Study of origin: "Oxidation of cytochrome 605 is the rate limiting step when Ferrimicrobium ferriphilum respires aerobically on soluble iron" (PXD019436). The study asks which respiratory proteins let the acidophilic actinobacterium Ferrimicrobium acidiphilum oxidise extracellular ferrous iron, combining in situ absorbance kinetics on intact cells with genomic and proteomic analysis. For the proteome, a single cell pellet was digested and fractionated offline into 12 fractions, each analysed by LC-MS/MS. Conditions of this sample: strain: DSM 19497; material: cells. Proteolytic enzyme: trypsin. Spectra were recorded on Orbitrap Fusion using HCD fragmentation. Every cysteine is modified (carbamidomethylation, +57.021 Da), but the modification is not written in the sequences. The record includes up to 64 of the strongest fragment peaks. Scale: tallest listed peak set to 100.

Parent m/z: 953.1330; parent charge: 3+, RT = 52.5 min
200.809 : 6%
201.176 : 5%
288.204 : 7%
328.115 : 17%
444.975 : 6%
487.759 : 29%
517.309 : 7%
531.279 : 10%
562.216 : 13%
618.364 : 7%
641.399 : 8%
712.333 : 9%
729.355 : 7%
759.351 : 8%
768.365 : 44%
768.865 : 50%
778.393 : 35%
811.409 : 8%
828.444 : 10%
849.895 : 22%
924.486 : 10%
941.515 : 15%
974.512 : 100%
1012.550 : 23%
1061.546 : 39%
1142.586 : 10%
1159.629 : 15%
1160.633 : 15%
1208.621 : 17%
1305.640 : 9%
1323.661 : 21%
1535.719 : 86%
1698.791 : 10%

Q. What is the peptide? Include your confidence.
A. EFAGNPIVLAFYPDDFSPVCTTQLR (secure)

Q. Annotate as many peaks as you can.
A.
- 288.204: y2
- 517.309: y4
- 618.364: y5
- 778.393: y6
- 974.512: y8
- 487.759: y8 2+
- 1061.546: y9
- 531.279: y9 2+
- 1208.621: y10
- 1323.661: y11
- 1535.719: y13
- 768.365: y13 2+
- 1698.791: y14
- 849.895: y14 2+
- 729.355: b7
- 941.515: b9
- 1012.550: b10
- 1159.629: b11
- 759.351: y13-H2O 2+
- 712.333: b7-NH3
- 811.409: b8-NH3
- 924.486: b9-NH3
- 1142.586: b11-NH3
- 1305.640: b12-NH3
- 328.115: int(PDD)
- 562.216: int(PDDFS)
- 768.865: y13 2+ 13C
- 1160.633: b11 13C

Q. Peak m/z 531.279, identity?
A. mz=531.279; ion=y9 2+; description=the last 9 residues (SPVCTTQLR), charge 2+

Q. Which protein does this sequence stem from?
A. thioredoxin-dependent peroxiredoxin (bcp1, A0A0D8FXG0), residues 27 to 51.